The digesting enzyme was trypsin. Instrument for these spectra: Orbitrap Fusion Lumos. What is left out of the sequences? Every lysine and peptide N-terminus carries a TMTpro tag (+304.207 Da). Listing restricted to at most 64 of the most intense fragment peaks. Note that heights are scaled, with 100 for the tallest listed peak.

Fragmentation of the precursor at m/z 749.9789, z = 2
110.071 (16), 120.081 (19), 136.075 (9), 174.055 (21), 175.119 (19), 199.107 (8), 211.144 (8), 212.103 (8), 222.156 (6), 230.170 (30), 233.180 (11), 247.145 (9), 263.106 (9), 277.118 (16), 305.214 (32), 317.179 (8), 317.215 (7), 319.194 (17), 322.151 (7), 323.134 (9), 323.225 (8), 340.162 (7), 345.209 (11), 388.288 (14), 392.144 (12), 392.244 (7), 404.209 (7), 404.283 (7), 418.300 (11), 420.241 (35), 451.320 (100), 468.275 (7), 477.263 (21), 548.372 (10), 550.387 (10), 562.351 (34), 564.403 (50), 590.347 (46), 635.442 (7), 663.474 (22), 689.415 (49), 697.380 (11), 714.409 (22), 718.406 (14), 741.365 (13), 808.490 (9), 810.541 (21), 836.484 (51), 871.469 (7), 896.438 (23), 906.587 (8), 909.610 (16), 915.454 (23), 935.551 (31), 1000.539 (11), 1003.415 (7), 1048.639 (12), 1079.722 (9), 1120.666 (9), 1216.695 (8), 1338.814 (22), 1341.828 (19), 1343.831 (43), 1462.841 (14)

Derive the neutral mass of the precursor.
1497.943 Da [(m/z − 1.00728) × 2].

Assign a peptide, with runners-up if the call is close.
DGIVFVLK (very high, 99%)

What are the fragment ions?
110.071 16 unassigned
120.081 19 immonium F
136.075 9 unassigned
174.055 21 unassigned
175.119 19 unassigned
199.107 8 unassigned
211.144 8 unassigned
212.103 8 unassigned
222.156 6 unassigned
230.170 30 unassigned
233.180 11 unassigned
247.145 9 int VF
263.106 9 unassigned
277.118 16 unassigned
305.214 32 intact tag
317.179 8 unassigned
317.215 7 unassigned
319.194 17 unassigned
322.151 7 unassigned
323.134 9 unassigned
323.225 8 unassigned
340.162 7 unassigned
345.209 11 unassigned
388.288 14 unassigned
392.144 12 unassigned
392.244 7 a1+
404.209 7 unassigned
404.283 7 unassigned
418.300 11 unassigned
420.241 35 b1+
451.320 100 y1+
468.275 7 unassigned
477.263 21 b2+
548.372 10 unassigned
550.387 10 unassigned
562.351 34 a3+
564.403 50 y2+
590.347 46 b3+
635.442 7 unassigned
663.474 22 y3+
689.415 49 b4+
697.380 11 unassigned
714.409 22 unassigned
718.406 14 unassigned
741.365 13 unassigned
808.490 9 a5+
810.541 21 y4+
836.484 51 b5+
871.469 7 unassigned
896.438 23 unassigned
906.587 8 unassigned
909.610 16 y5+
915.454 23 unassigned
935.551 31 b6+
1000.539 11 unassigned
1003.415 7 unassigned
1048.639 12 b7+
1079.722 9 y7+
1120.666 9 unassigned
1216.695 8 unassigned
1338.814 22 unassigned
1341.828 19 unassigned
1343.831 43 unassigned
1462.841 14 unassigned

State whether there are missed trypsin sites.
None present.

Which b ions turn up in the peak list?
b1, b2, b3, b4, b5, b6 and b7.

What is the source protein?
Vang-like protein 1 (Vangl1, Q80Z96), residues 479 to 486.